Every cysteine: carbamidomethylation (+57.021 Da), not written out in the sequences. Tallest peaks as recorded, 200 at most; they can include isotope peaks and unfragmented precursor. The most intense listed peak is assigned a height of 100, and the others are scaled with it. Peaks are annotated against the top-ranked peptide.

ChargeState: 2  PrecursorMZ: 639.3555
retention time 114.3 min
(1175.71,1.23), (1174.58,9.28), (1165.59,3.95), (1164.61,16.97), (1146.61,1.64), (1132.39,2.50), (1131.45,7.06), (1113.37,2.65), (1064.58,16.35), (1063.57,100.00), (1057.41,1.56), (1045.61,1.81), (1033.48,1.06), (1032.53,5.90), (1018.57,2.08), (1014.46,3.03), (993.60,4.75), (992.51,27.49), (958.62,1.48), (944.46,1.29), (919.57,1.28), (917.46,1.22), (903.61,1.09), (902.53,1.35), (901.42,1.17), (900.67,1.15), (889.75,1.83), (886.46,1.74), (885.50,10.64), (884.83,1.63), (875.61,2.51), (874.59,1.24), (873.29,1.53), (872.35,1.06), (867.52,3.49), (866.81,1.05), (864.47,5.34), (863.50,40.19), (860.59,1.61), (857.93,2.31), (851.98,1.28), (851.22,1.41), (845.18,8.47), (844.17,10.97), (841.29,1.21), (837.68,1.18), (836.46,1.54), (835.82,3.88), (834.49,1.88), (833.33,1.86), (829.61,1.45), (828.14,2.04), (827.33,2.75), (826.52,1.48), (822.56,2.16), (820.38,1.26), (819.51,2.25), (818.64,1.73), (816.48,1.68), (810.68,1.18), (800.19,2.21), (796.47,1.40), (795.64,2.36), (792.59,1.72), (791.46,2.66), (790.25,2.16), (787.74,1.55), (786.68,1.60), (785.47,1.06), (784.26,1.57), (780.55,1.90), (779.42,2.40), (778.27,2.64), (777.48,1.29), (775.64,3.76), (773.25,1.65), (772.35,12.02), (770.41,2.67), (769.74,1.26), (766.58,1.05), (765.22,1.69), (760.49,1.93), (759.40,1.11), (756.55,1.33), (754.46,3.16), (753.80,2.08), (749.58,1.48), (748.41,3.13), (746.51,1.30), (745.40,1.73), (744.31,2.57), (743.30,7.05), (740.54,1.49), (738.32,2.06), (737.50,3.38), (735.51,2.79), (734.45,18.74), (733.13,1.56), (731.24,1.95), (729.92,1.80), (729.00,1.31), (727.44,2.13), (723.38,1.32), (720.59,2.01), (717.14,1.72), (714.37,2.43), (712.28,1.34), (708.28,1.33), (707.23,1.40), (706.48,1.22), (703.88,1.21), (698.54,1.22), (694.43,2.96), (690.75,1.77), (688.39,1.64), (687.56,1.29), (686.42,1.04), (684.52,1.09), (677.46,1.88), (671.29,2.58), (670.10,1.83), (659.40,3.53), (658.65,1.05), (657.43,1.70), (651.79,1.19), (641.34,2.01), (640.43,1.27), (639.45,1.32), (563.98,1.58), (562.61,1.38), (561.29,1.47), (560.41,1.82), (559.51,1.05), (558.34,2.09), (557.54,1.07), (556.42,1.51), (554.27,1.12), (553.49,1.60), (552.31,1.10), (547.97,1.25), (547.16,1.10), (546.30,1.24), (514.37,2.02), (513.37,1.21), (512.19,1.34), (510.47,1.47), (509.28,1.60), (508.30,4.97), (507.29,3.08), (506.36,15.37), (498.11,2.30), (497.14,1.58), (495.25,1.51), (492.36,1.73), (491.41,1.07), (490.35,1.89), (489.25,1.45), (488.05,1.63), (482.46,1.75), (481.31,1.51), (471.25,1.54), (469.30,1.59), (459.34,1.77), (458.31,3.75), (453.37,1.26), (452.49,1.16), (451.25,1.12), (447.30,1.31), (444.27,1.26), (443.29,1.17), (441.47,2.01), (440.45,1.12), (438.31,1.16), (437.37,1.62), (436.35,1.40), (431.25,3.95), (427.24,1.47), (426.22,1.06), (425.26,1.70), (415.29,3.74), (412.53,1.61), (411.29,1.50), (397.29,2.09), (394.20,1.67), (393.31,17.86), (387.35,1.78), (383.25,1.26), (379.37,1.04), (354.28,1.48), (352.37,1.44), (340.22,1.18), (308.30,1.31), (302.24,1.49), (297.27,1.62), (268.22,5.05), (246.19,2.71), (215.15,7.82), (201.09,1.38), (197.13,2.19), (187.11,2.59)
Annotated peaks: y(9) (1063.57), y(7) (863.50), y(8) (992.51), y(6) (734.45), y(3) (393.31), y(10) (1164.61), y(9) iso1 (1064.58), y(4) (506.36), b(7) (772.35), b(8) (885.50), b(2) (215.15), b(9) (1032.53), y(7) iso1 (864.47), b(3)-H2O (268.22), y(8) iso1 (993.60), y(10) iso1 (1165.59), b(4) (415.29), b(6) (659.40), b(8)-H2O (867.52), b(7)-H2O (754.46), y(4) iso1 (507.29), b(9)-H2O (1014.46), y(6) iso1 (735.51), y(2) (246.19), a(2) (187.11), b(2)-H2O (197.13), b(4)-H2O (397.29), b(8) iso1 (886.46), y(3) iso1 (394.20), b(7) iso1 (773.25), b(9) iso1 (1033.48)
Putative peptide: ITAEEDILFVK, probability 0.70 / LTAEEDILFVK, probability 0.30
These differ only by I and L, which have the same mass.

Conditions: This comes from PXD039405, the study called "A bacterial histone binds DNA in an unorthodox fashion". Sample conditions: organism: Bdellovibrio bacteriovorus; material: cells; extract: sucrose gradient top fraction (soluble cytosolic proteins); method: LTQ Orbitrap Velos, CID, 120 min stepped gradient. Proteins were proteolysed with trypsin. Frag. method: CID. The fragment scans are low resolution (about ±0.5 m/z).